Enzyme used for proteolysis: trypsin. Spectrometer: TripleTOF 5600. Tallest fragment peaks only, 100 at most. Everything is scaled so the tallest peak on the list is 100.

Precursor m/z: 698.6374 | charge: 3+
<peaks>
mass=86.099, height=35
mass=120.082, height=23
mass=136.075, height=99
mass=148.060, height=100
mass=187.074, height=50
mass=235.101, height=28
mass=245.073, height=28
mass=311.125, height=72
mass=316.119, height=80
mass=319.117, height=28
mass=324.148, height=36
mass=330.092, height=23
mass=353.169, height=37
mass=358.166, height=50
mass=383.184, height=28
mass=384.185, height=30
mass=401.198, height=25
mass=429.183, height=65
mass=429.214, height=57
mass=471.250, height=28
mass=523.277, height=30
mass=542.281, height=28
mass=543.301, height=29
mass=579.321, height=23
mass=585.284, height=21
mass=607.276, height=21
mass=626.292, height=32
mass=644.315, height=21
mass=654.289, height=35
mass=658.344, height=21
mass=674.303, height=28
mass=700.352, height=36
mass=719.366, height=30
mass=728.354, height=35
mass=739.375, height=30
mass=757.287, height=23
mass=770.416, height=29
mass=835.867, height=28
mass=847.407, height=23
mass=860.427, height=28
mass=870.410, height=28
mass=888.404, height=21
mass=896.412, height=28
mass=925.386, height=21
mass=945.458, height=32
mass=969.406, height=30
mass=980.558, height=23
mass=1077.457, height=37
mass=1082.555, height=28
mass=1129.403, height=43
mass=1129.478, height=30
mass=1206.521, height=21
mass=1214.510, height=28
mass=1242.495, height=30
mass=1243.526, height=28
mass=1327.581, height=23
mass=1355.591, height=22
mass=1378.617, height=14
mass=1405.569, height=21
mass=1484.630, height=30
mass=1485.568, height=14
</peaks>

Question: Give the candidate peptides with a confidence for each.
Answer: ADELLC[Carbamidomethyl]WEDSAGHWLYE
Posterior probability: 0.99

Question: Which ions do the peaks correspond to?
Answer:
ion	m/z
imm L/I	86.099
imm Y	136.075
y1+	148.060
b2+	187.074
y2+	311.125
b3+	316.119
internal DEL	358.166
y7-H2O++	429.214
internal DELL	471.250
b5+	542.281
b14++	835.867
b7-H2O+	870.410
b7+	888.404
y9+	1077.457
y10+	1206.521
b13+	1484.630

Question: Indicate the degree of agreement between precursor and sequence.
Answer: Expected m/z 698.6352; deviation +3.2 ppm.

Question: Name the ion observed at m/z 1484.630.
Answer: m/z 1484.630: b13+, the first 13 residues (ADELLCWEDSAGH), charge 1+.